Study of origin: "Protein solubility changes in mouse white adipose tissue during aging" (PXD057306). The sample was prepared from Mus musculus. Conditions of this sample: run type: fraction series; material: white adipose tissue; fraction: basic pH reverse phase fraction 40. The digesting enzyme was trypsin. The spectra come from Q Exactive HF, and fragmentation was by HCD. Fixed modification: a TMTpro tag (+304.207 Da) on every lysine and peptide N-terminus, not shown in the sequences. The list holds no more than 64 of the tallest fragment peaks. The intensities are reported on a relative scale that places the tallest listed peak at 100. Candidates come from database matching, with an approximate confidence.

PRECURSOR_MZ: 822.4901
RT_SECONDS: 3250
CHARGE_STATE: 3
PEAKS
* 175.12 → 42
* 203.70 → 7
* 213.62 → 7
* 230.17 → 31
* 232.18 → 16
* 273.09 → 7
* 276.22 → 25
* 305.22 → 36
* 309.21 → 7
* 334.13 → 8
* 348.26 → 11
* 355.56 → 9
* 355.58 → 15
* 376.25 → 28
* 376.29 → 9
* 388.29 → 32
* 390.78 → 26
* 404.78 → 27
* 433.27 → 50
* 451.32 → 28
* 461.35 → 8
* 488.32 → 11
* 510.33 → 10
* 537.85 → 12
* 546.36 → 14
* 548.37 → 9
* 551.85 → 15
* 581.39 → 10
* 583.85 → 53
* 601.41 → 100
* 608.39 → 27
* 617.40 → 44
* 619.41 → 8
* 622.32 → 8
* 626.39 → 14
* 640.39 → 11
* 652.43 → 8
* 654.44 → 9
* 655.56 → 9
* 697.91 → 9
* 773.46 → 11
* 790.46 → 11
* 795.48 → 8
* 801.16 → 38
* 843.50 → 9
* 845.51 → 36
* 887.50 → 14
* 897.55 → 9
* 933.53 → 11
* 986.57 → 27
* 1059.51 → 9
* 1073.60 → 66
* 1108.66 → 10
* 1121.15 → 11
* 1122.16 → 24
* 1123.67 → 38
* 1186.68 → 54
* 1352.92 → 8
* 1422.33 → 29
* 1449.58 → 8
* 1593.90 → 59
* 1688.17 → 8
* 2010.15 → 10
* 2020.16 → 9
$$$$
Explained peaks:
* 175.12 = y1+
* 305.22 = cleaved tag
* 348.26 = a1+
* 376.25 = b1+
* 404.78 = b2++
* 488.32 = y4+
* 510.33 = b4++
* 583.85 = b5++
* 601.41 = y5+
* 640.39 = b6++
* 773.46 = y7+
* 801.16 = prec-CH4SO+++
* 887.50 = y8+
* 986.57 = y9+
* 1073.60 = y10+
* 1186.68 = y11+
* 1593.90 = y15-CH4SO+
Call: AKPNM[+15.9949]IISVNGDLVTIR
Conf.: 99%
Close rivals: none
Observed mass: 2464.448 Da